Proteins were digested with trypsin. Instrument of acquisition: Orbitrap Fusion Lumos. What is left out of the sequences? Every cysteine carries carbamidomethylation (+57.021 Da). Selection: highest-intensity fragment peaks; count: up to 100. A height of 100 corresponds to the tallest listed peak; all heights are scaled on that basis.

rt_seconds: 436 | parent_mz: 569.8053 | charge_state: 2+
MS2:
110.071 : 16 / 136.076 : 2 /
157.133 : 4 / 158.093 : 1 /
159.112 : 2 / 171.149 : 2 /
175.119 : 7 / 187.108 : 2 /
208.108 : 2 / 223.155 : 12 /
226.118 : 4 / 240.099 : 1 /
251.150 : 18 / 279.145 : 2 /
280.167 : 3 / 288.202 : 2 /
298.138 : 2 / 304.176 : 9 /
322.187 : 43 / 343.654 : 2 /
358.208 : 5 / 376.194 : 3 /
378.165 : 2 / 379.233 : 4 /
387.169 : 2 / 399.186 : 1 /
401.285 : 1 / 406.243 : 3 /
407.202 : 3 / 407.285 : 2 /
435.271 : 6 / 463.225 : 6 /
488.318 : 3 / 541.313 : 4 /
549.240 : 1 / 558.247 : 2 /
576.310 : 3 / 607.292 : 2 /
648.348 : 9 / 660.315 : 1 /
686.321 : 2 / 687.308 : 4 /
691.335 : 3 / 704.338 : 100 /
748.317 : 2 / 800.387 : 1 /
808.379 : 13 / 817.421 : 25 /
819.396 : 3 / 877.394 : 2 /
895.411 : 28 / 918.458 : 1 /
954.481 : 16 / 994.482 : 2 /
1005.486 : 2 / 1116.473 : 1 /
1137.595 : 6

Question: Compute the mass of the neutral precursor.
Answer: 1137.596 Da, calculated as (m/z − 1.00728) × 2.

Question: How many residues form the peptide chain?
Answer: Number of residues: 10.

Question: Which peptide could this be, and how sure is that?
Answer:
- AIHLPAETMR (99%)

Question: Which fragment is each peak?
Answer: y1 175.119; y3 407.202; y6 704.338; y7 817.421; y8 954.481; b3 322.187; b4 435.271; y1-NH3 158.093; y6-H2O 686.321; y6-NH3 687.308; b3-H2O 304.176; a2 157.133; int IH-CO 223.155; int IH 251.150; int PAE 298.138; int PAET 399.186; imm H 110.071
Probably mixed in: QQFYHSVQDLSGGSR, 3+, precursor 570.27. Ions: y4 376.194; y5 463.225; y6 576.310; y7 691.335; y8 819.396; y9 918.458